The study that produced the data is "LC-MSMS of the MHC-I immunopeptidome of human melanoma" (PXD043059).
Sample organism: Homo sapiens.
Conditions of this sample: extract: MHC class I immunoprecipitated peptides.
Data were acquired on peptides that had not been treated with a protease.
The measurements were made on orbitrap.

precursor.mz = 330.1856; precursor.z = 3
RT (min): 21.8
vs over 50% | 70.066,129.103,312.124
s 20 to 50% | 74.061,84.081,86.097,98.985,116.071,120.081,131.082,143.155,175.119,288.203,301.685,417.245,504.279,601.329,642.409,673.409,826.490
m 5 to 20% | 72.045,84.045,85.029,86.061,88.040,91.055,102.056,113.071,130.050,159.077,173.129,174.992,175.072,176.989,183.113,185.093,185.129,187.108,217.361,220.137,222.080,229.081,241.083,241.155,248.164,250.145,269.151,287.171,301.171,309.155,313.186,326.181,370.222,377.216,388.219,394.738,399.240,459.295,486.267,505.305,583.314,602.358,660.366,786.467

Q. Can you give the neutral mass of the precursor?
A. 987.535 Da, the result of (m/z minus 1.00728) times 3.

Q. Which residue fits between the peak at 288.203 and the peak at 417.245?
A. The distance between the peaks is 129.042, which fits the residue mass of glutamate (E), 129.043.

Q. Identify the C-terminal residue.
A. The residue is arginine (R).

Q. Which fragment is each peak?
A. immonium P at 70.07, immonium T at 74.06, immonium E-18 at 84.05, immonium K-17 at 84.08, immonium L/I at 86.10, immonium E at 102.06, a2 at 131.08, b2 at 159.08, y1 at 175.12, b3 at 287.17, y2 at 288.20, y5(2+) at 301.17, b4 at 388.22, y3-18 at 399.24, y3 at 417.25, y4-18 at 486.27, y4 at 504.28, y5-18 at 583.31, y5 at 601.33

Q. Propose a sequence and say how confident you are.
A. GTKTPSELR [near certain]